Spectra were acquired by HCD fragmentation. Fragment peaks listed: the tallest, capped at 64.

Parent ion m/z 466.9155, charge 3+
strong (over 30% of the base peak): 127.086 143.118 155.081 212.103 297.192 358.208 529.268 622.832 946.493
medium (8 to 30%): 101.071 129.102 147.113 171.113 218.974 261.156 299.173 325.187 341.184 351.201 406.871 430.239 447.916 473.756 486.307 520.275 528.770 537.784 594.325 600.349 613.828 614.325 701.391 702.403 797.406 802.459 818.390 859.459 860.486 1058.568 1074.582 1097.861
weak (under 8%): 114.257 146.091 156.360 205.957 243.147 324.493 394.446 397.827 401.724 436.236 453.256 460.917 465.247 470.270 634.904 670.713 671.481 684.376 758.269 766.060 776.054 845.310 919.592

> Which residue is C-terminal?
K, that is, lysine.

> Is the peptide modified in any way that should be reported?
None to report.

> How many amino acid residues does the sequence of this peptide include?
A total of 14 residues.

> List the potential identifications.
- GPGIQSGTTNKPNK	high

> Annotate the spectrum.
147.113 -> y1, 261.156 -> y2, 358.208 -> y3, 486.307 -> y4, 600.349 -> y5, 701.391 -> y6, 351.201 -> y6++, 401.724 -> y7++, 859.459 -> y8, 430.239 -> y8++, 946.493 -> y9, 473.756 -> y9++, 537.784 -> y10++, 594.325 -> y11++, 622.832 -> y12++, 155.081 -> b2, 212.103 -> b3, 325.187 -> b4, 129.102 -> y1-H2O, 243.147 -> y2-H2O, 341.184 -> y3-NH3, 684.376 -> y6-NH3, 528.770 -> y10-H2O++, 529.268 -> y10-NH3++, 613.828 -> y12-H2O++, 614.325 -> y12-NH3++, 127.086 -> a2, 297.192 -> a4, 460.917 -> precursor-H2O+++, 143.118 -> int. GI-CO, 171.113 -> int. GI, 299.173 -> int. GIQ, 101.071 -> immonium Q

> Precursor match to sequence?
m/z (calc) = 466.9160; error = -1.2 ppm.

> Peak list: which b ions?
b2, b3 and b4.

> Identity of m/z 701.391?
For m/z 701.391, the assignment is y6: the last 6 residues (TNKPNK), charge 1+.